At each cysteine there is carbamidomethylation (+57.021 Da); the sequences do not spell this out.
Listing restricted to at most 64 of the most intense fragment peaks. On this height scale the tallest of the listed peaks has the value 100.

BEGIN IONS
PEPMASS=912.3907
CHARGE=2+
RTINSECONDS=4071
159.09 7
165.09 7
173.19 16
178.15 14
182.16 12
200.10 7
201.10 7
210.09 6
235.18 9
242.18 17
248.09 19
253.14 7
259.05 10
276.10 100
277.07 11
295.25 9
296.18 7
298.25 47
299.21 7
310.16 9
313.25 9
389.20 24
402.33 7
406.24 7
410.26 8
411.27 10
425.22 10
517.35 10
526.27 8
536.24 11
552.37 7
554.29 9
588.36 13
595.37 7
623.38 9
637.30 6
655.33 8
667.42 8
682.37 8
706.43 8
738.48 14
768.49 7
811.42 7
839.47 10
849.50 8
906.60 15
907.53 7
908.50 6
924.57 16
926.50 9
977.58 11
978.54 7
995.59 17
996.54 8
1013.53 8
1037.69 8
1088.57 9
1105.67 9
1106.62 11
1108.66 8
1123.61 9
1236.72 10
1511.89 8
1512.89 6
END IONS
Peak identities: 276.10 -> b2, 389.20 -> b3, 248.09 -> a2, 588.36 -> b5, 182.16 -> y1, 517.35 -> b4, 1236.72 -> y11, 1123.61 -> y10, 295.25 -> y2, 667.42 -> y6-H2O, 165.09 -> y1-NH3, 552.37 -> y5-H2O
First choice: DCLQALEDGHDTSSIY
Confidence: 90%
Next best: none close
Mods: only the fixed ones | Formula: C75H114N20O31S | Matched intensity: 31% | Bond coverage: 7 of 15 | Cleavage: one end was not made by the enzyme | Order not shown by the fragments: D1-C2, E7-S14

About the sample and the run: Digestion of the proteins employed trypsin. Fragmentation technique: HCD. Fragment m/z values are accurate only to about 0.5.